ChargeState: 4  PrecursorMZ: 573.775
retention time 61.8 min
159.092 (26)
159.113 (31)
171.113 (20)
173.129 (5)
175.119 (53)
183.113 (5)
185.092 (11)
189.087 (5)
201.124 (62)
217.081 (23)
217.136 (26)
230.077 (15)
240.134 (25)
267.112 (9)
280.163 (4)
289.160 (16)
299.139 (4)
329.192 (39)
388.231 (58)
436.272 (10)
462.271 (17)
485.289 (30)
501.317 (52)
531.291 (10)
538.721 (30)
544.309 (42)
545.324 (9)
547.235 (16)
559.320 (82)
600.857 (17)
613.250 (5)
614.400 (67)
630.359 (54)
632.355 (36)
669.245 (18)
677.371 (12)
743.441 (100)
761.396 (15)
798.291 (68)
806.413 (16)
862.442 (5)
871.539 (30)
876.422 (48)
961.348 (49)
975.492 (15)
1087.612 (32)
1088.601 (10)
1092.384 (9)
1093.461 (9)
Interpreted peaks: 175.119: y1+ +R | 289.160: y2+ +N | 388.231: y3+ +V | 501.317: y4+ +L | 614.400: y5+ +L | 743.441: y6+ +E | 871.539: y7+ +K | 436.272: y7++ | 1087.612: y9+ +SE | 544.309: y9++ | 600.857: y10++ +I | 669.245: b6+ | 798.291: b7+ +E | 961.348: b8+ +Y | 1092.384: b9+ +M | 173.129: int IS-CO | 183.113: int IS-H2O | 189.087: int SE-CO | 201.124: int IS | 217.081: int SE
Interpretation: GTEHEDEYMISEKELLVNR
Est. probability: 0.99
Chemical formula: C97H154N26O36S
Monoisotopic mass: 2291.0740 Da
Intensity explained: 53%
Bond coverage: 12 of 18
Taxon: Arabidopsis thaliana
Neutral mass: 2291.071 Da

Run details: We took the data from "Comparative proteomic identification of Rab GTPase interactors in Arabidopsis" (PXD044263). The sample derives from Arabidopsis thaliana. Sample conditions: strain: Col-0; material: roots; treatment: naphthyl acetic acid; dose: 5 µM; time: 3 days after treatment (17 days growth); medium: 0.3x Murashige and Skoog, 1% sucrose, liquid; extract: anti-GFP co-immunoprecipitation of crosslinked microsomes. Digestion enzyme: trypsin. Source instrument: Q Exactive.